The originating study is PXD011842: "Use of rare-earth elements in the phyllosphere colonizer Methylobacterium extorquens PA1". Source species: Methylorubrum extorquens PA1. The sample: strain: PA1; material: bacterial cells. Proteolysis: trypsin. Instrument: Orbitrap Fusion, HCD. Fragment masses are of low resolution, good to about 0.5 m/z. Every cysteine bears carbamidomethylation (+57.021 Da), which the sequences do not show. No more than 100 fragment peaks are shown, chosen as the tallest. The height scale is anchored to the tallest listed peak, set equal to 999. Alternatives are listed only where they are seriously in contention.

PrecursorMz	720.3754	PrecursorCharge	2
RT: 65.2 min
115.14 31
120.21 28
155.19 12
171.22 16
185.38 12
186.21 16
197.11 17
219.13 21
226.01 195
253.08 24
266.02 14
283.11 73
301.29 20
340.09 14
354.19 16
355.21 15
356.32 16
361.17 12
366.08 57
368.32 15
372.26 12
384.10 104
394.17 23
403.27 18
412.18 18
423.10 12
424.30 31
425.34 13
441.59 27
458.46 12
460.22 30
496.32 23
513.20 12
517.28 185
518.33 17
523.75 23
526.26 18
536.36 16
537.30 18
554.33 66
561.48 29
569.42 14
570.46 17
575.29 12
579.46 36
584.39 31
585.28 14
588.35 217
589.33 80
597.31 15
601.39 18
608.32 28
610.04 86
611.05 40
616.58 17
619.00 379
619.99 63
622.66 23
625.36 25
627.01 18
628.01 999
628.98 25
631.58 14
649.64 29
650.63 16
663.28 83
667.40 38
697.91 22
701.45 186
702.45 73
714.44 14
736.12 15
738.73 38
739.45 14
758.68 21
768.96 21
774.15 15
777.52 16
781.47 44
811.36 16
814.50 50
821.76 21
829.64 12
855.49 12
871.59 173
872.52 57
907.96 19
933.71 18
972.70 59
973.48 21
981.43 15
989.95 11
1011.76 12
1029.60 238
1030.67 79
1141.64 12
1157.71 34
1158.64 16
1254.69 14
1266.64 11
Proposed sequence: (carb)-AAPQGTGIIAGGPMR - 85%
Calculated mass: 1438.7351 Da | Backbone bonds with an ion: 11 of 14 | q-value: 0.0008 | Precursor neutral mass: 1438.736 Da | Order taken from the database: G12-R15
Peak assignments: {"115.14": "b1", "283.11": "b3", "394.17": "b4-NH3", "460.22": "y4", "517.28": "y5", "518.33": "y5 M+1", "579.46": "y12++", "588.35": "y6", "589.33": "y6 M+1", "608.32": "b7-H2O", "619.00": "y13-H2O++", "628.01": "y13++", "663.28": "y14++", "701.45": "y7", "702.45": "y7 M+1", "814.50": "y8", "871.59": "y9", "872.52": "y9 M+1", "972.70": "y10", "1029.60": "y11", "1030.67": "y11 M+1", "1157.71": "y12", "1158.64": "y12 M+1"}